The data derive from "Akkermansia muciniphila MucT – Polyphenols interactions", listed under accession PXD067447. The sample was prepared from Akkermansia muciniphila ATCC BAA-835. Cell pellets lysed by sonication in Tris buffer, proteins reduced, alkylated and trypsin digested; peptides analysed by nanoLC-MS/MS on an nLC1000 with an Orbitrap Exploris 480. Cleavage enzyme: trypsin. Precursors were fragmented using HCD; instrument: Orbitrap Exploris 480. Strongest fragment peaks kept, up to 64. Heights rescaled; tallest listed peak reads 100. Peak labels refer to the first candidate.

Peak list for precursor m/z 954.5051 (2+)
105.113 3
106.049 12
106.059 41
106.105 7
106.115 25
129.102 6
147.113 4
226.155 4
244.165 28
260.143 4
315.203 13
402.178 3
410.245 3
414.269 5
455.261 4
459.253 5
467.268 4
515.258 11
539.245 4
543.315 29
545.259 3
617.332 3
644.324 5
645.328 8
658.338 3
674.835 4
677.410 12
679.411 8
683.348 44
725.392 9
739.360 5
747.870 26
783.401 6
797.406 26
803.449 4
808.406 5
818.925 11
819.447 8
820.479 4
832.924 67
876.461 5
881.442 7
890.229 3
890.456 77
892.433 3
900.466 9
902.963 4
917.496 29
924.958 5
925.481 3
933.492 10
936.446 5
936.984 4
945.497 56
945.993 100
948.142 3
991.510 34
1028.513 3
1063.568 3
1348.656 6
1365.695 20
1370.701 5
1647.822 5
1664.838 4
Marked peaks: y1 = 147.113, y2 = 244.165, y3 = 315.203, y4 = 414.269, y5 = 543.315, y6 = 658.338, y8 = 892.433, y9 = 991.510, b8 = 917.496, b8++ = 459.253, b12 = 1365.695, b12++ = 683.348, b13++ = 747.870, b14++ = 797.406, b15 = 1664.838, b15++ = 832.924, b16++ = 881.442, y1-H2O = 129.102, y2-H2O = 226.155, y10-NH3++ = 545.259, b8-NH3 = 900.466, b12-NH3 = 1348.656, b12-NH3++ = 674.835, b13-NH3++ = 739.360, b15-NH3 = 1647.822, precursor-H2O++ = 945.497, precursor-NH3++ = 945.993
Putative IDs:
  RGYRIVGDVAYDEVAPK: 0.99
Modified residues: none
Formula: C85H134N24O26
Precursor error: +2.9 ppm
Intensity explained: 62%
Bonds covered: 8 of 16
Observed mass: 1906.996 Da